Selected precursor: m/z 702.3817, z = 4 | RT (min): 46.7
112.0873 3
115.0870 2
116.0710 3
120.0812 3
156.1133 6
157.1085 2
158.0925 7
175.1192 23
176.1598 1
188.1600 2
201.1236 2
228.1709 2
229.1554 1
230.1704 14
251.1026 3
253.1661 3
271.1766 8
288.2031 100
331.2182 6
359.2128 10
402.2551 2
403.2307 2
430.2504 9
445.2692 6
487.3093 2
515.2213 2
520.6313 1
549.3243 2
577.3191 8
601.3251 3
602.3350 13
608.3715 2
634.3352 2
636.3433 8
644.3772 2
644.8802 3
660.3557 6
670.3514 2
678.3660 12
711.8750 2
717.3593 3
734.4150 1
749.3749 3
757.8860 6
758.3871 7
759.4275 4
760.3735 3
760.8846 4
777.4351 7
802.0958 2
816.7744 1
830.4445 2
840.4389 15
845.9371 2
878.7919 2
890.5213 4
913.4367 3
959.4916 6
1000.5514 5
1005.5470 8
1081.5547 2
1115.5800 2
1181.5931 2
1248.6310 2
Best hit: [TMT6plex]-EAFTVIDQN[Deamidated]RDGIIDK[TMT6plex]EDLR
Match confidence: 80%
Alternatives: [TMT6plex]-EAFTVIDQ[Deamidated]NRDGIIDK[TMT6plex]EDLR (20%)
Fragment ions, taking the likeliest candidate:
112.0873 → immonium R-NH3
120.0812 → immonium F
157.1085 → y1-H2O+
158.0925 → y1-NH3+
175.1192 → y1+
201.1236 → int(TV)
230.1704 → tag ion
271.1766 → y2-NH3+
288.2031 → y2+
331.2182 → a1+
359.2128 → b1+
402.2551 → a2+
403.2307 → y3+
430.2504 → b2+
445.2692 → y5++
487.3093 → int(K[TMT6plex]E)
515.2213 → int(DQN[Deamidated]R)
549.3243 → a3+
577.3191 → b3+
601.3251 → y13+++
602.3350 → int(DK[TMT6plex]E)
644.3772 → y9++
644.8802 → y9++ iso1
660.3557 → b4-H2O+
678.3660 → b4+
717.3593 → int(DK[TMT6plex]ED)
759.4275 → b5-H2O+
777.4351 → b5+
802.0958 → b17+++
816.7744 → y19+++
840.4389 → b18+++
890.5213 → b6+
959.4916 → b15++
1005.5470 → b7+
1248.6310 → b9+

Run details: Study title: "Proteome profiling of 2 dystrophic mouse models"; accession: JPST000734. Sample from Mus musculus. Sample details: strain: C57BL/6 background; material: tibialis anterior muscle; health: mixed: healthy and Duchenne muscular dystrophy models; time: 80 weeks of age; multiplexed genotypes: wild type, mdx, mdx52 (3 mice each); fraction: IEF fraction 22. Protein digestion was performed with trypsin. Run on Q Exactive, fragmented with HCD.